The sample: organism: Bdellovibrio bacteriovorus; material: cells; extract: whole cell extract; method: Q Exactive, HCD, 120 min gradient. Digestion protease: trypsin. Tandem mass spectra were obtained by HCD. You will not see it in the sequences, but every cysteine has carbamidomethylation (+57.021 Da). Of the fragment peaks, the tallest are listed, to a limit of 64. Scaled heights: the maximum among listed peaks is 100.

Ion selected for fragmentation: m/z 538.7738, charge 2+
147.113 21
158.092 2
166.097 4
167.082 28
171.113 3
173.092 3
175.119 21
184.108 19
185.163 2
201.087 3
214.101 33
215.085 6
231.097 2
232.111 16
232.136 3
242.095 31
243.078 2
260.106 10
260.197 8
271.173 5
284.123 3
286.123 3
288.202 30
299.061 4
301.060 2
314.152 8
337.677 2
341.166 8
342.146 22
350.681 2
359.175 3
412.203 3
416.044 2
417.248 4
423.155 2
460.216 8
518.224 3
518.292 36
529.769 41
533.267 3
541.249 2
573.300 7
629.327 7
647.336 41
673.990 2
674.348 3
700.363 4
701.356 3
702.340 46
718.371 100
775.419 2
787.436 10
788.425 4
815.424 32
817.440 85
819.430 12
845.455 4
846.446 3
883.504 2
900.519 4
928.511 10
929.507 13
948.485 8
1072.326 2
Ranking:
* QMVAETELR [near certain, 99%]
Modified residues: none; Precursor error: -0.1 ppm; Share of listed intensity explained: 61%; Bonds covered: 8 of 8; Taxon: Bdellovibrio bacteriovorus; Neutral mass: 1075.533 Da; Residues the ladder does not order: none
Assignments:
ion	m/z
y1-NH3	158.092
int. VA	171.113
int. AE-CO	173.092
y1	175.119
int. AE	201.087
int. ET	231.097
a2	232.111
b2-H2O	242.095
b2-NH3	243.078
b2	260.106
y2-NH3	271.173
y2	288.202
b3-H2O	341.166
b3-NH3	342.146
y6-H2O^2+	350.681
b3	359.175
b4-H2O	412.203
y3	417.248
y4	518.292
prec-H2O^2+	529.769
b5-H2O	541.249
y5-H2O	629.327
y5	647.336
y6-H2O	700.363
y6	718.371
y7	817.440
y8	948.485